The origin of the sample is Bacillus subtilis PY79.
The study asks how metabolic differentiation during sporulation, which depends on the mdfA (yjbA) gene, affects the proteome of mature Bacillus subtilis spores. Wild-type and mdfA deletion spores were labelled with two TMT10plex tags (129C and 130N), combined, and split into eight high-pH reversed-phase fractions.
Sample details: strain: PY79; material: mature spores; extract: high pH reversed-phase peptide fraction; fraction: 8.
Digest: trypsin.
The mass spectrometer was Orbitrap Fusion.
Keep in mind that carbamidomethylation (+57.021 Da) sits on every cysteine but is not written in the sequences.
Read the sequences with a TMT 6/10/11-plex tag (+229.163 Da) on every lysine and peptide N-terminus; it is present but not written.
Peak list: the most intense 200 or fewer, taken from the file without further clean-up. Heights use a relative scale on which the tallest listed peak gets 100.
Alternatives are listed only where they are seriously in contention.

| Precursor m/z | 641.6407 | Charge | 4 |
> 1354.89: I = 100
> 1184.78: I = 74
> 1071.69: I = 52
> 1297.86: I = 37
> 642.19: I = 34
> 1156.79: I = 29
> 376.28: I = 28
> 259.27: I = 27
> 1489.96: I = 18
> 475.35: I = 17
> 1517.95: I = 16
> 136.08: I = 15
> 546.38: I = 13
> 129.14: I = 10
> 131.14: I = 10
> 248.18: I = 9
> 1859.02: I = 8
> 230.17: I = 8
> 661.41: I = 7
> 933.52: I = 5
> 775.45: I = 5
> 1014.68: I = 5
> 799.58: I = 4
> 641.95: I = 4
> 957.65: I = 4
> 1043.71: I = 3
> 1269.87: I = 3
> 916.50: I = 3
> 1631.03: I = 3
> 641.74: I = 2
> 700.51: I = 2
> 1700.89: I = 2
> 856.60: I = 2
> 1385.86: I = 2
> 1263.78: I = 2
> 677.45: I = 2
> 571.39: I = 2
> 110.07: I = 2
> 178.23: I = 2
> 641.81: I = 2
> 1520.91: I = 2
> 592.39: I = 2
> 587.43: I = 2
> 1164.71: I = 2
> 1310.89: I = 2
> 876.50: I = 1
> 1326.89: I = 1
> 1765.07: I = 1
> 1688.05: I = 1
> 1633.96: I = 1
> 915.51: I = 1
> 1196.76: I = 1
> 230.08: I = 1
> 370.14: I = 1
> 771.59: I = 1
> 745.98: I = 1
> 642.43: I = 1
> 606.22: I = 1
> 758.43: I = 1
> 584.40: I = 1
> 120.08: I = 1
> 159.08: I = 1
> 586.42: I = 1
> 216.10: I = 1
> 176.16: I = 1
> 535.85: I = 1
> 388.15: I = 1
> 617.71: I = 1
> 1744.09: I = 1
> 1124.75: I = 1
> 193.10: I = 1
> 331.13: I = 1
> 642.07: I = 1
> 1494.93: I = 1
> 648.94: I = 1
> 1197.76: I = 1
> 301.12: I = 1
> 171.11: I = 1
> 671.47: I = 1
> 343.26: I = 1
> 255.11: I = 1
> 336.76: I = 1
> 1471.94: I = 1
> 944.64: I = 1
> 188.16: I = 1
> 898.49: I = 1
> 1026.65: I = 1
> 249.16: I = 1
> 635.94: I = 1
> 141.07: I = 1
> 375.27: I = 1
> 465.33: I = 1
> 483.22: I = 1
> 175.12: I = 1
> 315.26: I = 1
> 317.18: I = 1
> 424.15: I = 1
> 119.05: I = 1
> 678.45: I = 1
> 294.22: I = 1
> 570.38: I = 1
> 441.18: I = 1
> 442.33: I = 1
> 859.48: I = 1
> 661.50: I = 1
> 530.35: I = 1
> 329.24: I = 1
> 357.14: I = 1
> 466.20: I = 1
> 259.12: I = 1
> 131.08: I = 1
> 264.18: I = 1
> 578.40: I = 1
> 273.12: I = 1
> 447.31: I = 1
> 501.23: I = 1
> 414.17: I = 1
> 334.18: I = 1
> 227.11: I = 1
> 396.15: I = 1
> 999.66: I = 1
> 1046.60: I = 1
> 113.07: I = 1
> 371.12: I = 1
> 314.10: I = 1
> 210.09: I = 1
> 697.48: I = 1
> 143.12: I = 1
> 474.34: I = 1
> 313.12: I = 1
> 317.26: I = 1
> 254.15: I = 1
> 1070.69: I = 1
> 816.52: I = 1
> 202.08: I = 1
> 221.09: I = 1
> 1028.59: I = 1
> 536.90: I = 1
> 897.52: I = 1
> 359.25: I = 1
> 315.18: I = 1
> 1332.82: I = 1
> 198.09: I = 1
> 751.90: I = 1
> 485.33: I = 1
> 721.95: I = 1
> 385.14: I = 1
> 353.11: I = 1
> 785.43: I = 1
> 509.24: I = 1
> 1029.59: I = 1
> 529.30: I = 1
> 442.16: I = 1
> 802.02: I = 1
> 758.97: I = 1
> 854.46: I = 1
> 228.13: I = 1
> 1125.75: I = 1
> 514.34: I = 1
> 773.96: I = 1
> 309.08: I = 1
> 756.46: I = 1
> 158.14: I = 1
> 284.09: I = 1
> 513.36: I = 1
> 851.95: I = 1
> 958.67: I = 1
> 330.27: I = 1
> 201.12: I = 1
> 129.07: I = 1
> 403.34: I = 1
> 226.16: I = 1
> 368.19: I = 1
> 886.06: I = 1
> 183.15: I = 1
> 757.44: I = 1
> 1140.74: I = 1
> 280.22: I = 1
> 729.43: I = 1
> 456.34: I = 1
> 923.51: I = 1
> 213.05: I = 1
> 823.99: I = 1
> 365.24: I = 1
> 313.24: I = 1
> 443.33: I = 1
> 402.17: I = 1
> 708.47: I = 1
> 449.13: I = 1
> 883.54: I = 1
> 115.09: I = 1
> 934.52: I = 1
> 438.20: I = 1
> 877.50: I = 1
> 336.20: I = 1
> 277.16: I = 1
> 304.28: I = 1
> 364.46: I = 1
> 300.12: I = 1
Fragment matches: [(376.28, "y1"), (475.35, "y2"), (546.38, "y3"), (661.41, "y4"), (775.45, "y5"), (876.50, "y6"), (933.52, "y7"), (1046.60, "y8"), (587.43, "b1"), (294.22, "b1^2"), (700.51, "b2"), (799.58, "b3"), (856.60, "b4"), (957.65, "b5"), (1014.68, "b6"), (1071.69, "b7"), (1184.78, "b8"), (1297.86, "b9"), (1354.89, "b10"), (1517.95, "b11"), (1631.03, "b12"), (1688.05, "b13"), (359.25, "y1-NH3"), (757.44, "y5-H2O"), (758.43, "y5-NH3"), (859.48, "y6-NH3"), (915.51, "y7-H2O"), (916.50, "y7-NH3"), (1028.59, "y8-H2O"), (923.51, "y17-H2O^2"), (886.06, "b14-H2O^2"), (771.59, "a3"), (1043.71, "a7"), (1156.79, "a8"), (1269.87, "a9"), (1326.89, "a10"), (1489.96, "a11"), (131.08, "GT-CO internal"), (141.07, "GT-H2O internal"), (143.12, "GL-CO internal"), (159.08, "GT internal"), (171.11, "GL internal"), (193.10, "GY-CO internal"), (198.09, "TN-H2O internal"), (202.08, "ND-CO internal"), (216.10, "TN internal"), (221.09, "GY internal"), (228.13, "GGL internal"), (230.08, "ND internal"), (249.16, "YL-CO internal"), (255.11, "GTN-H2O internal"), (273.12, "GTN internal"), (277.16, "YL internal"), (301.12, "NDA internal"), (313.12, "TND-H2O internal"), (331.13, "TND internal"), (334.18, "LGY internal"), (388.15, "GTND internal"), (402.17, "TNDA internal"), (136.08, "Y immonium"), (230.17, "intact tag"), (129.14, "reporter ion"), (131.14, "reporter ion"), (877.50, "y6 M+1"), (934.52, "y7 M+1")]
Assignment: KLVGTGGLLGYLGTNDAVK [0.99]
Modified residues: only the fixed ones
Error: -0.6 ppm
Cleavages seen: 18 of 18
Source protein: Probable butyrate kinase (buk, P54532)
Residues: 246-264
Organism: Bacillus subtilis